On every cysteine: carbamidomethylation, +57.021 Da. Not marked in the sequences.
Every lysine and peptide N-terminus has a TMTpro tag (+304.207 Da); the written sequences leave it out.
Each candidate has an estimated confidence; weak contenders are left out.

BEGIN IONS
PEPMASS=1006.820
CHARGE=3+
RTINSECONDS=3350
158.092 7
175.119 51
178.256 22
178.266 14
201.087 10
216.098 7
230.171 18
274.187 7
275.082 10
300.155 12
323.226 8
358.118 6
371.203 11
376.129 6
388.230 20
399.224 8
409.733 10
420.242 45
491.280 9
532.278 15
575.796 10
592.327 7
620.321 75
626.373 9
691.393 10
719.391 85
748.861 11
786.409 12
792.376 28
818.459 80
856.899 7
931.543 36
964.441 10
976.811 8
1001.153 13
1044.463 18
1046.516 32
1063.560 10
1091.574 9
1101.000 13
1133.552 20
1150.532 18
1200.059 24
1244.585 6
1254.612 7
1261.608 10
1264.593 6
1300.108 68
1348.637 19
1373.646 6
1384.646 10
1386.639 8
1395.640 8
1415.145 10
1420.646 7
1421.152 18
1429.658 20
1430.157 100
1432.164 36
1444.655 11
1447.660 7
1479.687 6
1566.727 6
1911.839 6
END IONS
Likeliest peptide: DAEVVLCGGTESMSQSPYCVRNVR [99%]
Modifications: only the fixed ones | Formula: C118[13C]7H205N35[15N]2O43S3 | Protein match: 3-ketoacyl-CoA thiolase, mitochondrial (Acaa2, Q8BWT1) | Measured neutral mass: 3017.438 Da | Residues whose order the peaks leave open: G8-T10, M13-Q15, P17-R21
Fragment matches: 175.119 [y1], 274.187 [y2], 388.230 [y3], 532.278 [y8²⁺], 575.796 [y9²⁺], 748.861 [y12²⁺], 792.376 [y13²⁺], 856.899 [y14²⁺], 964.441 [y17²⁺], 1044.463 [y18²⁺], 1101.000 [y19²⁺], 1150.532 [y20²⁺], 1200.059 [y21²⁺], 1264.593 [y22²⁺], 1300.108 [y23²⁺], 420.242 [b1], 491.280 [b2], 620.321 [b3], 719.391 [b4], 818.459 [b5], 931.543 [b6], 1091.574 [b7], 158.092 [y1-NH3], 371.203 [y3-NH3], 626.373 [y5-NH3], 786.409 [y6-NH3], 1046.516 [y8-NH3], 1133.552 [y9-NH3], 1261.608 [y10-NH3], 1348.637 [y11-NH3], 1479.687 [y12-NH3], 1566.727 [y13-NH3], 592.327 [a3], 691.393 [a4], 1001.153 [precursor-NH3³⁺], 201.087 [int. AE], 216.098 [int. SQ], 275.082 [int. CGG], 300.155 [int. AEV], 376.129 [int. CGGT], 399.224 [int. AEVV]

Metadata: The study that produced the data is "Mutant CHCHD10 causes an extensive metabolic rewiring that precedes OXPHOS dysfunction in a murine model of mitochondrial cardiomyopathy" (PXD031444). In terms of species, the sample is from Mus musculus. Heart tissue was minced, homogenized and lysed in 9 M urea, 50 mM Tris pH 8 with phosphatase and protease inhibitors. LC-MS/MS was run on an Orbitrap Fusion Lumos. Recorded for this sample: material: heart. The protease used was trypsin. Tandem mass spectra were obtained on Orbitrap Fusion Lumos by means of HCD fragmentation.